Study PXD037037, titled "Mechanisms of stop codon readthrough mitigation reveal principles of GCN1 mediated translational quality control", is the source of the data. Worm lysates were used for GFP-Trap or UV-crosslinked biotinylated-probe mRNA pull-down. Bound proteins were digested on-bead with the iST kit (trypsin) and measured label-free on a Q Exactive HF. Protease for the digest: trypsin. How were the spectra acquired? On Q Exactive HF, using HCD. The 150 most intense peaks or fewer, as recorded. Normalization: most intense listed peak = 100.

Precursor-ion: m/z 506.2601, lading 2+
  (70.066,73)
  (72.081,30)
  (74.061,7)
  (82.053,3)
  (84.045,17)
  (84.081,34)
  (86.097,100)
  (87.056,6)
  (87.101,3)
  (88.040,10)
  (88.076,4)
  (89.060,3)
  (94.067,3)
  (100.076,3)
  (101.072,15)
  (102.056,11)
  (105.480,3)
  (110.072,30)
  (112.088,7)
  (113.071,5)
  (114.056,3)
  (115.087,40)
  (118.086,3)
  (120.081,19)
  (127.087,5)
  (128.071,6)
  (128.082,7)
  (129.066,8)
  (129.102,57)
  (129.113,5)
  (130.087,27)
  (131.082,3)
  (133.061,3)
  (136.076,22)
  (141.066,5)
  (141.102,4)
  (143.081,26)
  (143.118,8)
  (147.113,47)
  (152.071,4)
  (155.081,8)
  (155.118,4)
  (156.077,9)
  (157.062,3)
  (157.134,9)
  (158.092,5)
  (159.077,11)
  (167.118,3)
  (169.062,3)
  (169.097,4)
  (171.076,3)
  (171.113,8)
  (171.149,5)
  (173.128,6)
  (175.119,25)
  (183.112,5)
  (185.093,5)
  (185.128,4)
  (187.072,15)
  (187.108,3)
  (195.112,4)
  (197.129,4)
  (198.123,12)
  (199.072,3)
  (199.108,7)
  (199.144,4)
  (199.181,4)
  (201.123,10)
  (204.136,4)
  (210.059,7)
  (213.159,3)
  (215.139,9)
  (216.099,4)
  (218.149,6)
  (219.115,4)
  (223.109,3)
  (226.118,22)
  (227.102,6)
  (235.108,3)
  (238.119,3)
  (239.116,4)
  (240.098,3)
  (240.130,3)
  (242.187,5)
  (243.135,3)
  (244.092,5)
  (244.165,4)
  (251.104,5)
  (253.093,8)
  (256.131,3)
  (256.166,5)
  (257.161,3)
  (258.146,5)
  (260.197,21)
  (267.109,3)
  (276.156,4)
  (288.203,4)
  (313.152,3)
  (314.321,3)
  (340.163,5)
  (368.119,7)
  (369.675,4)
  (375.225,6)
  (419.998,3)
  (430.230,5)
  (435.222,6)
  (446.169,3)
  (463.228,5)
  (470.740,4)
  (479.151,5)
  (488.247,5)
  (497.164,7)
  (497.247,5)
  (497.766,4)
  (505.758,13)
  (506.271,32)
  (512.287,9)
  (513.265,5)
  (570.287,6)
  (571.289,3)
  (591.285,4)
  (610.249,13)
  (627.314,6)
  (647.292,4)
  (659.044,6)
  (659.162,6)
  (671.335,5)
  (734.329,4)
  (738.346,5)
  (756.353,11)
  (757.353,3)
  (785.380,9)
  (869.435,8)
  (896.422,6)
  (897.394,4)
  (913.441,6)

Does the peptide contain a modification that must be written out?
The answer is no.

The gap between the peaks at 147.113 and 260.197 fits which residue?
The separation is 113.084, consistent with leucine or isoleucine (L/I) at residue mass 113.084.

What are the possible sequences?
AALEDHDLK, 99%

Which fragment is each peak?
86.097 is L/I immonium, 129.102 is y1-H2O, 147.113 is y1, 115.087 is a2, 84.081 is K-NH3 immonium, 110.072 is H immonium, 130.087 is y1-NH3, 143.081 is b2, 260.197 is y2, 84.045 is E-H2O immonium, 102.056 is E immonium, 756.353 is y6, 88.040 is D immonium, 512.287 is y4, 869.435 is y7, 368.119 is internal DHD, 497.164 is internal EDHD, 627.314 is y5, 435.222 is y7^2, 375.225 is y3, 256.166 is b3, 497.247 is precursor-H2O^2, 738.346 is y6-H2O, 242.187 is y2-H2O, 470.740 is y8^2, 369.675 is y6-H2O^2, 87.101 is L/I immonium 13C, 757.353 is y6 13C

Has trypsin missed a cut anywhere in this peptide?
The peptide contains none.

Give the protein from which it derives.
Protein kinase domain-containing protein (gck-4, A0A4V0IKG6, Caenorhabditis elegans), residues 1128 to 1136.